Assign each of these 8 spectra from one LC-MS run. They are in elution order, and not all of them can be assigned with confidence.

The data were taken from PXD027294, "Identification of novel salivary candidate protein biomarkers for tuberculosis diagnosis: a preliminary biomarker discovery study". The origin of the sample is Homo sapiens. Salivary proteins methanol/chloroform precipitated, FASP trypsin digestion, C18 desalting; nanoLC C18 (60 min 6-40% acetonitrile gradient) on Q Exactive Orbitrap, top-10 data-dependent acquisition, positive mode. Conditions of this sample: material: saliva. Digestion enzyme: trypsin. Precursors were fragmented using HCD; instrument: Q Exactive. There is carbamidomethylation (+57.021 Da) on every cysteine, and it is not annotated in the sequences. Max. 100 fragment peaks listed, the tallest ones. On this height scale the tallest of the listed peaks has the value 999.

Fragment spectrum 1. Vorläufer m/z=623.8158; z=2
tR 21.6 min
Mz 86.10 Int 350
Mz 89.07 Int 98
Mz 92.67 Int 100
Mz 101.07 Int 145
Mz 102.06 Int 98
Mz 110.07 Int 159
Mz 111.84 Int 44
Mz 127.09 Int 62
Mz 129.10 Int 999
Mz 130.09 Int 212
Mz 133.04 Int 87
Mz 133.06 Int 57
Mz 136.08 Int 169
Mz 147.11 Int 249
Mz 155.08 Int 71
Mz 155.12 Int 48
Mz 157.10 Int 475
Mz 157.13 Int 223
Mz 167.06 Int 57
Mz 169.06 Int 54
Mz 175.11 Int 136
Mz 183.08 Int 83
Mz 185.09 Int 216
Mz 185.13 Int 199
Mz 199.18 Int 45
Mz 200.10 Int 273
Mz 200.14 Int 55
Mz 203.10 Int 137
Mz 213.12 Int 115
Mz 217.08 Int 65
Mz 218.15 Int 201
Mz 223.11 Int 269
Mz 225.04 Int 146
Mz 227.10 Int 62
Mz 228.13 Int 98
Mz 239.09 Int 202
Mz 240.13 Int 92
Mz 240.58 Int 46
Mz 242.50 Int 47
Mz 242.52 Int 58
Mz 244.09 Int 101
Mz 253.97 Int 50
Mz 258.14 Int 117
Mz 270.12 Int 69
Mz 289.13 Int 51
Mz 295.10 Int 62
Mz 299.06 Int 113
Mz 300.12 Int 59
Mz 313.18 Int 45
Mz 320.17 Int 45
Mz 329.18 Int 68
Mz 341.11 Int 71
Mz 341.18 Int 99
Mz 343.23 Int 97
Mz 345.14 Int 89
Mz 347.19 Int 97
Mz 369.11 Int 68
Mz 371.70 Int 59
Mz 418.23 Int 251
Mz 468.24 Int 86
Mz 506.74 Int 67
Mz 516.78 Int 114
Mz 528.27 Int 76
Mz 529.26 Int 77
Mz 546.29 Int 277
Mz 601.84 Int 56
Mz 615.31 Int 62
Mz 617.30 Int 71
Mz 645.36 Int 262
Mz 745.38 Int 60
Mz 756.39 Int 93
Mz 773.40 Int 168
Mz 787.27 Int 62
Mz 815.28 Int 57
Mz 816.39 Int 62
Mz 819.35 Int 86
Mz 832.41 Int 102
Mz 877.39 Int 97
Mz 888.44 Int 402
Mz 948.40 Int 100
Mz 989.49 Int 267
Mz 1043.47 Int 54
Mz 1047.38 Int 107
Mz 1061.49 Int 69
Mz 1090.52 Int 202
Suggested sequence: GVTTDQVQAEAK (confidence 0.99)
Modified residues: none; Elemental formula: C51H87N15O21; Intensity explained: 56%; Stretches of unproven order: G1-V2
Explained peaks: Q immonium 101.07, E immonium 102.06, a2 129.10, y1-NH3 130.09, y1 147.11, b2 157.10, internal TT-CO 175.11, internal TT-H2O 185.09, internal QA 200.10, y2-H2O 200.14, internal TT 203.10, internal TD 217.08, y2 218.15, internal QV 228.13, b3-H2O 240.13, internal DQ 244.09, b3 258.14, y3-H2O 329.18, b4-H2O 341.18, internal TDQ 345.14, y3 347.19, y4 418.23, y5-H2O 528.27, y5-NH3 529.26, y5 546.29, prec-NH3 2+ 615.31, y6 645.36, y7-NH3 756.39, y7 773.40, y8 888.44, y9 989.49, y10 1090.52

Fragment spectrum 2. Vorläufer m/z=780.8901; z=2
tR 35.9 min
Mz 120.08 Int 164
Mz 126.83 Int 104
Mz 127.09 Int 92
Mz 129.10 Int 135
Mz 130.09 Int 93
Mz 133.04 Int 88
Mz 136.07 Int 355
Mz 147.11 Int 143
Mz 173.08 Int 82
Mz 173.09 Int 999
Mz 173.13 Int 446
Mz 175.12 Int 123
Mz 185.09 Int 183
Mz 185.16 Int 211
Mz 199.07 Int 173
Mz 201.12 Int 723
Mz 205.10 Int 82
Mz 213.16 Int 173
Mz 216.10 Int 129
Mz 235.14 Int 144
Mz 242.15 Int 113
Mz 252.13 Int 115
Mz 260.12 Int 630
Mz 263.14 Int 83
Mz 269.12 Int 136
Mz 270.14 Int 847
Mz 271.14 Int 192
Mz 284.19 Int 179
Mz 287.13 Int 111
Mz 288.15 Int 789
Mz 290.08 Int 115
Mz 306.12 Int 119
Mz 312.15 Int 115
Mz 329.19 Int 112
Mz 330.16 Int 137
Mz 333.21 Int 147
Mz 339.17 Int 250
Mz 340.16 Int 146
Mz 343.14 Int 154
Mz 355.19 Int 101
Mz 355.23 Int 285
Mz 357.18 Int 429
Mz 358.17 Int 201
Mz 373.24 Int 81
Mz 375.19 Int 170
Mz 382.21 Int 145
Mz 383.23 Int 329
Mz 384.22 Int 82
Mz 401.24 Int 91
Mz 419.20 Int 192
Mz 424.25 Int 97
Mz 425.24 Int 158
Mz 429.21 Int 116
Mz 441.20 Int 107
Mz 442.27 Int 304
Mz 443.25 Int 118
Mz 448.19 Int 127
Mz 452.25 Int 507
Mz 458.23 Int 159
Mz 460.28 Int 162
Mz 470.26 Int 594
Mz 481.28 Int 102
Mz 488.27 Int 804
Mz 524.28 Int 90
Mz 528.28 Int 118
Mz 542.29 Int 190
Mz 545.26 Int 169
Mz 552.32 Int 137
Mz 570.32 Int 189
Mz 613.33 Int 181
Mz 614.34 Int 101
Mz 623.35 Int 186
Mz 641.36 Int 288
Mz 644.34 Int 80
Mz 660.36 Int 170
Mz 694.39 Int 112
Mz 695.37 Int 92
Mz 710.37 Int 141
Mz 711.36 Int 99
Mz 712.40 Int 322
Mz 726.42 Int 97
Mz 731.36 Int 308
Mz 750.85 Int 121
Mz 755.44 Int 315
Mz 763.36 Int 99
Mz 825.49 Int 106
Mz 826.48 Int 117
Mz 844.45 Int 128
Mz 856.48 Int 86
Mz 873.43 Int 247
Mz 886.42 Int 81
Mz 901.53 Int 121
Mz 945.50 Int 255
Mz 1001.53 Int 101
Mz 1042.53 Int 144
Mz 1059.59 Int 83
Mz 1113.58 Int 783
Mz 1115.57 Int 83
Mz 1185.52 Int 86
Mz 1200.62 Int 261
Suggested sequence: MTQSPATLSVSPGER (confidence 0.90)
Modified residues: none; Elemental formula: C64H109N19O24S; Intensity explained: 12%; Stretches of unproven order: M1-S4, P5-A6, P12-E14
Explained peaks: y1 175.12, a2 205.10, y2-NH3 287.13, b3-H2O 343.14, y4-NH3 441.20, b4 448.19, y4 458.23, y5 545.26, y6 644.34, y7 731.36, y8 844.45, y9 945.50, y11 1113.58

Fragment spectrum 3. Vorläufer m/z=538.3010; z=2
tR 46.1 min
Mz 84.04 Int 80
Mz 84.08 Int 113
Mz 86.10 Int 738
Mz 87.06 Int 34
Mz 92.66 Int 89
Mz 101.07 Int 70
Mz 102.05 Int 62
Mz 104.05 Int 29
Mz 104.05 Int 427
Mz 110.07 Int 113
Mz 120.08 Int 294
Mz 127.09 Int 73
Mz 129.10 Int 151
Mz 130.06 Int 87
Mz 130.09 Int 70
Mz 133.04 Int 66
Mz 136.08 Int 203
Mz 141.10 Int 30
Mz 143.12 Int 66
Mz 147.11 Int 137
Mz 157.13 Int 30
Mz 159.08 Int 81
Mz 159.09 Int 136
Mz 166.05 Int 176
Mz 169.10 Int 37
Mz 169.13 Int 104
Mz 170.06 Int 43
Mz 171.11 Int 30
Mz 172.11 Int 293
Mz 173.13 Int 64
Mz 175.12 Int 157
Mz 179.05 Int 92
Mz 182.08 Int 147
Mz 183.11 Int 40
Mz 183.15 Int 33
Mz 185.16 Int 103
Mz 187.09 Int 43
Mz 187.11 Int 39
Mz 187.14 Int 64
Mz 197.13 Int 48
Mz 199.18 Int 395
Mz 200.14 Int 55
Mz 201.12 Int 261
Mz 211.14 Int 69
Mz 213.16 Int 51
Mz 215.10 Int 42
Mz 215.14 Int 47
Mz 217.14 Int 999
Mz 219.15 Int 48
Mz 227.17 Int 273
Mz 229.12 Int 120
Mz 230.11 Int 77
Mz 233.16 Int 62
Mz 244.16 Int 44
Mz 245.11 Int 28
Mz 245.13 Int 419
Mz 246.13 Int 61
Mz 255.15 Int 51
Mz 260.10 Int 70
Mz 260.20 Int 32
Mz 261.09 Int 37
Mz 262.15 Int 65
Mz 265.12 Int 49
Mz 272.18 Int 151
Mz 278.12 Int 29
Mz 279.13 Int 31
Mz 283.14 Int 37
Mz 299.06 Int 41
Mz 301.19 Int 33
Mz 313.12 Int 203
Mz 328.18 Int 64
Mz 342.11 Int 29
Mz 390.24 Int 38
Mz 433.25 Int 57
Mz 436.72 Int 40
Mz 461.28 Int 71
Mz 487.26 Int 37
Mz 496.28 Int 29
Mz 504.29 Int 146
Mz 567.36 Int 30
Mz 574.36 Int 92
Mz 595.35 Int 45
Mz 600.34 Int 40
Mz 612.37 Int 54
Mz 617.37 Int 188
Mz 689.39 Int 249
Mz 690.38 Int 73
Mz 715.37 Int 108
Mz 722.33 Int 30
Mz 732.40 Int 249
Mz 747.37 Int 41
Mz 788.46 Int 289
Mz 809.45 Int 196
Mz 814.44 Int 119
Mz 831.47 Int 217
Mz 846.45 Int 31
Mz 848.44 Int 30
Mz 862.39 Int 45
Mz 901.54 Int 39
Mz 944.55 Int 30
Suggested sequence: MLVDLAK[Carbamyl]SR (confidence 0.90)
Modified residues: carbamylation on K7; Elemental formula: C45H82N14O14S; Intensity explained: 36%; Stretches of unproven order: none
Explained peaks: L/I immonium 86.10, M immonium 104.05, y1 175.12, a2 217.14, b2 245.13, y2 262.15, internal LVD 328.18, y3 433.25, y4-NH3 487.26, y4 504.29, y5-NH3 600.34, y5 617.37, y6-NH3 715.37, y6 732.40, b7 814.44, y7 831.47, y8 944.55

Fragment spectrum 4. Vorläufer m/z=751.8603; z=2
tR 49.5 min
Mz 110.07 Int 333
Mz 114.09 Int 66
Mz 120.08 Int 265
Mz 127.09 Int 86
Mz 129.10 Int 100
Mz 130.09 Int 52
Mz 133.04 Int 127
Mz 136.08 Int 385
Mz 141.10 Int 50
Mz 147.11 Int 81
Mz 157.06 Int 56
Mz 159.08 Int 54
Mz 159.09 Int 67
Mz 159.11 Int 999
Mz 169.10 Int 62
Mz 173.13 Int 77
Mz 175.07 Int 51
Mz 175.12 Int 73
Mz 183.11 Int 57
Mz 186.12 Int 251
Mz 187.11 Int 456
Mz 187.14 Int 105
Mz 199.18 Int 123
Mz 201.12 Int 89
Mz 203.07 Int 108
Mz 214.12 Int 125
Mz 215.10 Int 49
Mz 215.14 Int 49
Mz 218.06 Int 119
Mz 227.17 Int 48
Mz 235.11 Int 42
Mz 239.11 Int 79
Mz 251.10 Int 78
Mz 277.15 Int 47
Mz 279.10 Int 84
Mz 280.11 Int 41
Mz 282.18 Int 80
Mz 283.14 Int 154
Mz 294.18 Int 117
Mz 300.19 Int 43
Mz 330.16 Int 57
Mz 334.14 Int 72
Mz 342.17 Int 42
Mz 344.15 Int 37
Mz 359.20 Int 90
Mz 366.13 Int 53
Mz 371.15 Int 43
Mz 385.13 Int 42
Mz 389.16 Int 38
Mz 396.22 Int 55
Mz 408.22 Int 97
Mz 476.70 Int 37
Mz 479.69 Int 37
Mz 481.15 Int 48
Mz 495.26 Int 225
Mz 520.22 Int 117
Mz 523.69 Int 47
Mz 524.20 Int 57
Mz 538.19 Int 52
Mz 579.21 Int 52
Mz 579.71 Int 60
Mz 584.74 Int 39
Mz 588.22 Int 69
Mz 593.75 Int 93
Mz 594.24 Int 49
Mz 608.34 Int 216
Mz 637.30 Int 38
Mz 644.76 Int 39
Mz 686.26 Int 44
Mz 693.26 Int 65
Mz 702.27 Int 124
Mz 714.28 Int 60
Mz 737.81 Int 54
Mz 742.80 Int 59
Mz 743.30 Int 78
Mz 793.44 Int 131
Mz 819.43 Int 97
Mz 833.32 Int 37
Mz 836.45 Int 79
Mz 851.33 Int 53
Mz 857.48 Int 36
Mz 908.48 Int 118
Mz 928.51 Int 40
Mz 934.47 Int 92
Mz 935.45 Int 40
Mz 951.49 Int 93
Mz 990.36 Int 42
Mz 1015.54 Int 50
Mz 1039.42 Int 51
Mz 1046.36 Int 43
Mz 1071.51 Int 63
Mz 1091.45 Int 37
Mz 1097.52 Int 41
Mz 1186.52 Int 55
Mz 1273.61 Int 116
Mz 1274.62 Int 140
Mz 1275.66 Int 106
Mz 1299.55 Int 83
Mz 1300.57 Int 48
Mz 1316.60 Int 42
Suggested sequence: SVSDYDGK[Carbamyl]LSNFK (confidence 0.90)
Modified residues: carbamylation on K8; Elemental formula: C65H99N17O24; Intensity explained: 40%; Stretches of unproven order: S1-V2, S3-D4, G7-K8
Explained peaks: F immonium 120.08, y1-H2O 129.10, y1-NH3 130.09, Y immonium 136.08, y1 147.11, a2 159.11, b2-H2O 169.10, b2 187.11, y2-NH3 277.15, y2 294.18, internal DGK[Carbamyl] 344.15, internal SDY 366.13, b4-H2O 371.15, b4 389.16, y3 408.22, internal SDYD 481.15, y4 495.26, y5 608.34, y7-NH3 819.43, y7 836.45, y8-NH3 934.47, y8 951.49, y9-NH3 1097.52, y11 1316.60

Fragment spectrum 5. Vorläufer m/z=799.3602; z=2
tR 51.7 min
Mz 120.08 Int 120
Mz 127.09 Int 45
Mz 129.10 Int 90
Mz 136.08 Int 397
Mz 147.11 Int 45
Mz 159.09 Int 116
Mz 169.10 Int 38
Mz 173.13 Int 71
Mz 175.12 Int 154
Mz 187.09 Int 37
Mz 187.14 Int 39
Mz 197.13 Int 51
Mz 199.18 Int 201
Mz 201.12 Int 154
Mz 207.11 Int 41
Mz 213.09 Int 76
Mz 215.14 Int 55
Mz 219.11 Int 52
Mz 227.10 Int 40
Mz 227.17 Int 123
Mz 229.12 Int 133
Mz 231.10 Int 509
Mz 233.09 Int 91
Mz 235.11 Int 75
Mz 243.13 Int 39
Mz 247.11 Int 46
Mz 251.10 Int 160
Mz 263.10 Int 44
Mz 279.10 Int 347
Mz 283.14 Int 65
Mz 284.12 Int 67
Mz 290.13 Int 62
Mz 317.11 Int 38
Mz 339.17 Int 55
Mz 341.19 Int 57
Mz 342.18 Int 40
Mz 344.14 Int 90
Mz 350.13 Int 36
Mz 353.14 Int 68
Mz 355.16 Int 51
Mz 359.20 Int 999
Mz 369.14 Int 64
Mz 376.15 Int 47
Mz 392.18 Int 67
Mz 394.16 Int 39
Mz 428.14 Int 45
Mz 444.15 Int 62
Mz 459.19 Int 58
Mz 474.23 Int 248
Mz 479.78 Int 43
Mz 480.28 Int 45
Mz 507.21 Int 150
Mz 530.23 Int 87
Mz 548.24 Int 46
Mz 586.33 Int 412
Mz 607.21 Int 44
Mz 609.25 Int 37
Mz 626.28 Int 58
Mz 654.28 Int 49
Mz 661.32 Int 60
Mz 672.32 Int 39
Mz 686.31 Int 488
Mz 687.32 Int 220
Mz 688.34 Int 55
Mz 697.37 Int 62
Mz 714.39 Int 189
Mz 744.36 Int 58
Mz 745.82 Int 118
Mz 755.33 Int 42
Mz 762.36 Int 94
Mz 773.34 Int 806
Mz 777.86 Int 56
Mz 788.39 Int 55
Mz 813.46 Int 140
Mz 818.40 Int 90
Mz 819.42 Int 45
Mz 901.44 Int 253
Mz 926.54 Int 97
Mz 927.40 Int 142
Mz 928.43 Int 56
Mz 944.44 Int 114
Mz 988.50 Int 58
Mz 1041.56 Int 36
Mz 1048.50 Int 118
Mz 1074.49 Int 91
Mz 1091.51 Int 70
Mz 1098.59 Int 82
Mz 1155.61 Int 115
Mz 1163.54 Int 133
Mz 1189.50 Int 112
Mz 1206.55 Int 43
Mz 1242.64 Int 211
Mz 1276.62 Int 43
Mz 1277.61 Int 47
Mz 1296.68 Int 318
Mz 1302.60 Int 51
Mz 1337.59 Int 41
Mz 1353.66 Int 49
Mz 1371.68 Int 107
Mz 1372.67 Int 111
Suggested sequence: YDLDFK[Carbamyl]SPDDPSR (confidence 0.90)
Modified residues: carbamylation on K6; Elemental formula: C69H100N18O26; Intensity explained: 45%; Stretches of unproven order: Y1-D2, P8-D9, P11-S12
Explained peaks: F immonium 120.08, Y immonium 136.08, y1 175.12, internal DL-CO 201.12, internal PD 213.09, internal DL 229.12, internal DF-CO 235.11, a2 251.10, internal DF 263.10, b2 279.10, y3-H2O 341.19, y3-NH3 342.18, internal DLD 344.14, y3 359.20, b3 392.18, y4 474.23, b4 507.21, a5 626.28, b5 654.28, y6 686.31, y7-H2O 755.33, y7 773.34, y8 944.44, y9-NH3 1074.49, y9 1091.51, y10-NH3 1189.50, y10 1206.55, y11-NH3 1302.60

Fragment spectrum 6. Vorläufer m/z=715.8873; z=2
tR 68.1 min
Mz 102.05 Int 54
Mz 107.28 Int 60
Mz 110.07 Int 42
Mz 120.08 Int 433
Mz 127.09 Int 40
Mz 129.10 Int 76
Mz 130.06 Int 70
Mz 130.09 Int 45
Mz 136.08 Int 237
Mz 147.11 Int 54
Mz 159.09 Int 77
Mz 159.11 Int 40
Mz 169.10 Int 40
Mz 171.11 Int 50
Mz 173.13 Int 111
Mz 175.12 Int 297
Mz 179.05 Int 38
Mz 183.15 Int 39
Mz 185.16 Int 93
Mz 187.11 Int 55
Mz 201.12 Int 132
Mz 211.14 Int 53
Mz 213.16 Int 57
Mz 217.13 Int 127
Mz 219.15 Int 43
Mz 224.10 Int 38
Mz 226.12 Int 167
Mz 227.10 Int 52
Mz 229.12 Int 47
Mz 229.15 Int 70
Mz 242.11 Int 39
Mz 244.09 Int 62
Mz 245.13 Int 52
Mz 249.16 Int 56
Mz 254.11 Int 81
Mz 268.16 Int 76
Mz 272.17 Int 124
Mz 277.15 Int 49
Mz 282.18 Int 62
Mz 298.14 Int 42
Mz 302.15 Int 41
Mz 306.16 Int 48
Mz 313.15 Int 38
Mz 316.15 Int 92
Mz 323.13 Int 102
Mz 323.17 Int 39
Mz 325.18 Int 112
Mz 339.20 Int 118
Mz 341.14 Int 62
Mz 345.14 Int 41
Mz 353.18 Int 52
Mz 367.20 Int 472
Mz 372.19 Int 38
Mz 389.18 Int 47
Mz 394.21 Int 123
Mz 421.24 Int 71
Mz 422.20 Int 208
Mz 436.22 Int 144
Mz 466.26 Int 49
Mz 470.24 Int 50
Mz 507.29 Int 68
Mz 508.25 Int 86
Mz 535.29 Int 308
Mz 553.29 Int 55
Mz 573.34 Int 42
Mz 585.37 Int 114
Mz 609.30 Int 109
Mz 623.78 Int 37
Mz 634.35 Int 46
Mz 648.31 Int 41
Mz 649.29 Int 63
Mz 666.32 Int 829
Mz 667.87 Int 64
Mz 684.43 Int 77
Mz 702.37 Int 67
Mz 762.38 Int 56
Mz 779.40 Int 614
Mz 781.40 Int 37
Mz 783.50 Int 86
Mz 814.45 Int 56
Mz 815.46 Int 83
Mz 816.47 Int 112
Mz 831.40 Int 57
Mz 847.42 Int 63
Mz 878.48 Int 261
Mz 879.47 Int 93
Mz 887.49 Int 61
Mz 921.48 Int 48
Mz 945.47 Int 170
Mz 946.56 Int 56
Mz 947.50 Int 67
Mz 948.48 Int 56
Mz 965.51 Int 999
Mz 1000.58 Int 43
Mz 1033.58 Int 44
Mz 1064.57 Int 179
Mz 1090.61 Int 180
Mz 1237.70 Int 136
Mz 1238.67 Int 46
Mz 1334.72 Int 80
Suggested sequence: N[Ammonia-loss]GVLVSVLGTTTMR (confidence 0.70)
Explained peaks: internal VS-CO 159.11, internal VS-H2O 169.10, internal LG 171.11, y1 175.12, internal VL-CO 185.16, internal VS 187.11, internal VL 213.16, a3 226.12, b3 254.11, y2 306.16, a4 339.20, b4 367.20, b5 466.26, y4 508.25, b6-H2O 535.29, b6 553.29, y5 609.30, b7-H2O 634.35, y6-H2O 648.31, y6-NH3 649.29, y6 666.32, y7-NH3 762.38, y7 779.40, y8 878.48, y9-H2O 947.50, y9-NH3 948.48, y9 965.51, y10 1064.57

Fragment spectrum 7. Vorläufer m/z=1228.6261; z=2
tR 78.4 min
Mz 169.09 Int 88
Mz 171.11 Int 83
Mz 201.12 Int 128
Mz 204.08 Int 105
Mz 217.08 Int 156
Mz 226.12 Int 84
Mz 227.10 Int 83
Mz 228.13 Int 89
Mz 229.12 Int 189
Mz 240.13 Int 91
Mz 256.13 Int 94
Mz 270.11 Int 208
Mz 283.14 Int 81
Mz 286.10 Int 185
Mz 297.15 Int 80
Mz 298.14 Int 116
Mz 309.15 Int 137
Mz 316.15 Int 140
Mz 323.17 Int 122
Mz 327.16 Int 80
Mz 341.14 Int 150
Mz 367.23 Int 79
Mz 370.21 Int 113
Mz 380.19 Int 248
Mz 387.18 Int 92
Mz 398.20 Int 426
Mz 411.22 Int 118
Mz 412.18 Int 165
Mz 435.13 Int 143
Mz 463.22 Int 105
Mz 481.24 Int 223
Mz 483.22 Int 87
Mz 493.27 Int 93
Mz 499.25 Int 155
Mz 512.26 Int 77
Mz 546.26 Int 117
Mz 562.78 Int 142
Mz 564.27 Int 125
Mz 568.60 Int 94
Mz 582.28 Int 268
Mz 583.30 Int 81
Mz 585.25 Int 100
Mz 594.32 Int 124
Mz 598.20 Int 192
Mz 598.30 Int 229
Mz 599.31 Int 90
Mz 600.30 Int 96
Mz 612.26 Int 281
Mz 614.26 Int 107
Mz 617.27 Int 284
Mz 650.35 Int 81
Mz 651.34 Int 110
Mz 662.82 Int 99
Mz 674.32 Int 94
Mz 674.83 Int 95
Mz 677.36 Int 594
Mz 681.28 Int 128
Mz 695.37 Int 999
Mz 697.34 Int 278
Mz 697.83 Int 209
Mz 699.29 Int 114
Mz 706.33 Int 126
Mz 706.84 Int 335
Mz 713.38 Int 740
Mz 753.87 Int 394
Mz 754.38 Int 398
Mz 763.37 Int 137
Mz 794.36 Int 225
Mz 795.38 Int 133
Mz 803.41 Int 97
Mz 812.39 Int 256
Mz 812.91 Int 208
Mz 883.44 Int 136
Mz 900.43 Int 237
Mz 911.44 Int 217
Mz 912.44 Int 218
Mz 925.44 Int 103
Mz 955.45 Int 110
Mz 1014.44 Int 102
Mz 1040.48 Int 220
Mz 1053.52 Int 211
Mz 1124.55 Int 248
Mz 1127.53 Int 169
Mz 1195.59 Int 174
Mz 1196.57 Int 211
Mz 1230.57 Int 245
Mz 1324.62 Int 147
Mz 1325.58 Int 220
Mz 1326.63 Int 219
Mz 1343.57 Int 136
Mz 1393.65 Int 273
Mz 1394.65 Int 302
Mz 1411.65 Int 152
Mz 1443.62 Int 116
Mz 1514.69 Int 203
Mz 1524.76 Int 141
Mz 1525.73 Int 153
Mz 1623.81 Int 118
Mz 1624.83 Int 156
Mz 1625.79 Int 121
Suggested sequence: TGPAATTLPDGAAAESLVESSEVAVI (confidence 0.99)
Modified residues: none; Elemental formula: C105H174N26O41; Intensity explained: 39%; Stretches of unproven order: T1-P3, P9-D10, G11-A12, E19-I26
Explained peaks: internal GPA 226.12, a3 228.13, internal PAA 240.13, b3 256.13, internal PDG 270.11, internal GPAA 297.15, internal VES-H2O 298.14, b4-H2O 309.15, internal VES 316.15, b4 327.16, internal PDGA 341.14, a5 370.21, b5-H2O 380.19, internal SEVA 387.18, b5 398.20, internal PDGAA 412.18, b6-H2O 481.24, internal PDGAAA 483.22, b6 499.25, b7-H2O 582.28, b7 600.30, b8-H2O 695.37, b8 713.38, b10 925.44, b12 1053.52, b13 1124.55, b14 1195.59, b15 1324.62, b16-H2O 1393.65, b16-H2O 13C 1394.65, b16 1411.65, b17 1524.76, b18 1623.81, b18 13C 1624.83

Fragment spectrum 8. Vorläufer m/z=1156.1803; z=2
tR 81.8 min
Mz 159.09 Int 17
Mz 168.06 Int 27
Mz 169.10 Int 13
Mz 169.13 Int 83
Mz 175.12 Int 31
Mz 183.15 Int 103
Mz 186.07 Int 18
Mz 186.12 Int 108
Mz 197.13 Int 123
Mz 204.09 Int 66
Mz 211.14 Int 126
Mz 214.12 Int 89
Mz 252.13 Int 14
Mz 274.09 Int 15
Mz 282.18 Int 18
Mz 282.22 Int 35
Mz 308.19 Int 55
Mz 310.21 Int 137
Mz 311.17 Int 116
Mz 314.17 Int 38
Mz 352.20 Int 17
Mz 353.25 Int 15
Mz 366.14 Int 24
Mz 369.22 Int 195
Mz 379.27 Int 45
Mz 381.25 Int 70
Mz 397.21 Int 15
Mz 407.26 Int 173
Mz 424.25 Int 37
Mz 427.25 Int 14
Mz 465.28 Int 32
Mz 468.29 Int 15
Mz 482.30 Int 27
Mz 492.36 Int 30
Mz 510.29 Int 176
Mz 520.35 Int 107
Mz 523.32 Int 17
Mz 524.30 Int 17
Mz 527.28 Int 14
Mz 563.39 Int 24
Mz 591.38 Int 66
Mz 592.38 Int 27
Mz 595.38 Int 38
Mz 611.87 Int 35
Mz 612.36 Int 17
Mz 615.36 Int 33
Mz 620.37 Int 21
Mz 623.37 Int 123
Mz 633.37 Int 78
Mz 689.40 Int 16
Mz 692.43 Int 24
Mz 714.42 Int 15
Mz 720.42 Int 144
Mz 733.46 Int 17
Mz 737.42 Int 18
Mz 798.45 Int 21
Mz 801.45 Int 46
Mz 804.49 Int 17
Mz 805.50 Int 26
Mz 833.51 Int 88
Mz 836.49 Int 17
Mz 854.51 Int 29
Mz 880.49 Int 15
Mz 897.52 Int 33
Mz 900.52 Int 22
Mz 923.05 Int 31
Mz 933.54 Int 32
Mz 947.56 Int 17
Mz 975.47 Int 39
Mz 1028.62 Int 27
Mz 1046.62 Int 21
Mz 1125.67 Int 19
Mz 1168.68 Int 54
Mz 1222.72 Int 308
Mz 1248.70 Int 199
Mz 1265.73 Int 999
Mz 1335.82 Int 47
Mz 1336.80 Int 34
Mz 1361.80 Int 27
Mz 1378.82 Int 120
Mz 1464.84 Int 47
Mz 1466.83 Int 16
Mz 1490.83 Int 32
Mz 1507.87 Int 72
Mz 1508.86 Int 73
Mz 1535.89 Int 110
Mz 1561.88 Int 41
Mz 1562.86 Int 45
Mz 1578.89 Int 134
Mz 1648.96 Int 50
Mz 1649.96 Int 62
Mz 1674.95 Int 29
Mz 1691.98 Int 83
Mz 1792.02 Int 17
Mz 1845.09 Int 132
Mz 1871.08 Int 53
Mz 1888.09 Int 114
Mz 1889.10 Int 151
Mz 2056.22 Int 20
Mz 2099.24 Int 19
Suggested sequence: NVPLPVIAELPPK[Carbamyl]VSVFVPPR (confidence 0.85)
Modified residues: carbamylation on K13; Elemental formula: C110H179N27O27; Intensity explained: 69%; Stretches of unproven order: N1-V2, P5-V6, P12-K13
Explained peaks: internal VP-CO 169.13, y1 175.12, internal PL-CO 183.15, a2 186.12, internal VP 197.13, internal PL 211.14, b2 214.12, internal PLP 308.19, internal VPL 310.21, b3 311.17, internal IAE 314.17, y3-NH3 352.20, y3 369.22, internal PVIA 381.25, internal VPLP 407.26, b4 424.25, internal IAEL 427.25, internal PPK[Carbamyl]V 465.28, y4 468.29, internal PVIAE 510.29, internal PLPVI 520.35, internal PLPVIA 591.38, a6 592.38, y5 615.36, b6 620.37, internal PVIAEL 623.37, y11 2+ 633.37, y6 714.42, b7 733.46, y7 801.45, b8 804.49, y8 900.52, b9 933.54, b10 1046.62, b11-H2O 1125.67, y10 1168.68, y11-NH3 1248.70, y11 1265.73, y12-NH3 1361.80, y12 1378.82, y13-NH3 1490.83, y13 1507.87, y14-NH3 1561.88, y14 1578.89, y15-NH3 1674.95, y15 1691.98, y17-NH3 1871.08, y17 1888.09, y17 13C 1889.10